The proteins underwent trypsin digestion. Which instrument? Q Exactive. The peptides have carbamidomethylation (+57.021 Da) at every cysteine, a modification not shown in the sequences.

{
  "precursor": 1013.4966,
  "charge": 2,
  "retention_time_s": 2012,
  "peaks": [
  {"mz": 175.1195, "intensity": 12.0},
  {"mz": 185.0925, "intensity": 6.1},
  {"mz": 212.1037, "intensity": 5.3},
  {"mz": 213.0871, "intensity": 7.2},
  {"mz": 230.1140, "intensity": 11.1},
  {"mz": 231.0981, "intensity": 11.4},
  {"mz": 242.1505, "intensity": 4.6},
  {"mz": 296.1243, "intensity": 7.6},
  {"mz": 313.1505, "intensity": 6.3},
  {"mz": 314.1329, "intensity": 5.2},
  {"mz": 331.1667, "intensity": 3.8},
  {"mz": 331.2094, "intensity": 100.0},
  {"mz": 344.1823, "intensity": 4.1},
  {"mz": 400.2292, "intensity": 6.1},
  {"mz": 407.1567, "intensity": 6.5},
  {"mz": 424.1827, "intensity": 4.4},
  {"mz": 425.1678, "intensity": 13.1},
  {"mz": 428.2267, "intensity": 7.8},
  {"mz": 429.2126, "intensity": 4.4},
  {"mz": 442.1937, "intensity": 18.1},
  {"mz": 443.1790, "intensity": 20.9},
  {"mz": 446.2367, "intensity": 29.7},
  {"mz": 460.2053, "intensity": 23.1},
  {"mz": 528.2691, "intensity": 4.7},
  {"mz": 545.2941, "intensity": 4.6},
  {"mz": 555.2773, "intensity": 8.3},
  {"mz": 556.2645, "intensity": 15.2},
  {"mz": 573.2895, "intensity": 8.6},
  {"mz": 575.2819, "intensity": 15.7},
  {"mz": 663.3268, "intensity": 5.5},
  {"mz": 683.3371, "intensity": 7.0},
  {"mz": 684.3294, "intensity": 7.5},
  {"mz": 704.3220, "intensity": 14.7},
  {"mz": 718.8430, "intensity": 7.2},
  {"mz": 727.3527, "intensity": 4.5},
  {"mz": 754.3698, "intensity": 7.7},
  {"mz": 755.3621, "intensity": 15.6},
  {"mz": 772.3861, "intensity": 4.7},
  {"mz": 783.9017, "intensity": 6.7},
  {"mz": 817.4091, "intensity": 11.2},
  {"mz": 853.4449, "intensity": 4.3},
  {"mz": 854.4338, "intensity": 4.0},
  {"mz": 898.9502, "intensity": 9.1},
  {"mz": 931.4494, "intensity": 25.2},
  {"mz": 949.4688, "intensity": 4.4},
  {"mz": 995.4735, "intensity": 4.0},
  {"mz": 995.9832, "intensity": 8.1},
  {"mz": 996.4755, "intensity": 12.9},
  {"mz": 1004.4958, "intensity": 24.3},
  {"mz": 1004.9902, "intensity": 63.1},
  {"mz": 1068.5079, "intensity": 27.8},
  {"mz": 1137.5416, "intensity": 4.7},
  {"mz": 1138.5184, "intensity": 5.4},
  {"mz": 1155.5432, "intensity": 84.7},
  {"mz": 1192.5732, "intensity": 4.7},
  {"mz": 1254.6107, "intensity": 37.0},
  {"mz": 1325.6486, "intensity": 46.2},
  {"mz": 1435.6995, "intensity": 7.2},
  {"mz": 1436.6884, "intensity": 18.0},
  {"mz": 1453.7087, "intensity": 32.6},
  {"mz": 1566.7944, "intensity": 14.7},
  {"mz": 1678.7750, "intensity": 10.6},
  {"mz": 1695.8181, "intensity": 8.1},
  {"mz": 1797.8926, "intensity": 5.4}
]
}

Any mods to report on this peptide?
Yes, the peptide carries deamidation on N15.

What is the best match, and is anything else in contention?
QTTEIQAVSHNIEEN[Deamidated]GVR
Confidence in the match: 0.99
Close rivals: n/a

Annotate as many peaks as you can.
331.2094: y3 | 1155.5432: y10 | 1004.9902: prec-NH3++ | 1325.6486: y12 | 1254.6107: y11 | 1453.7087: y13 | 446.2367: y4 | 1068.5079: y9 | 931.4494: y8 | 1004.4958: prec-H2O++ | 460.2053: b4 | 443.1790: b4-NH3 | 442.1937: b4-H2O | 1436.6884: y13-NH3 | 575.2819: y5 | 755.3621: b7-NH3 | 556.2645: b5-NH3 | 1566.7944: y14 | 704.3220: y6 | 175.1195: y1 | 231.0981: internal TE | 817.4091: y7 | 230.1140: b2 | 1678.7750: b15-NH3 | 898.9502: y16++ | 573.2895: b5 | 555.2773: b5-H2O | 428.2267: y4-H2O | 754.3698: b7-H2O | 1435.6995: y13-H2O | 213.0871: b2-NH3 | 718.8430: y13-NH3++ | 683.3371: b6-H2O | 783.9017: y14++ | 313.1505: b3-H2O | 663.3268: y12++ | 1138.5184: y10-NH3 | 212.1037: b2-H2O | 314.1329: b3-NH3 | 1137.5416: y10-H2O | 1192.5732: b11-NH3 | 772.3861: b7 | 242.1505: internal IQ | 545.2941: a5 | 727.3527: y13++ | 949.4688: y17++ | 429.2126: y4-NH3 | 853.4449: b8-H2O | 344.1823: internal TEI | 854.4338: b8-NH3

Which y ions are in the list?
y1, y3, y4, y5, y6, y7, y8, y9, y10, y11, y12, y13, y14, y16 and y17.

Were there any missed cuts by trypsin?
Zero.

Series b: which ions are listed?
b2, b4, b5 and b7.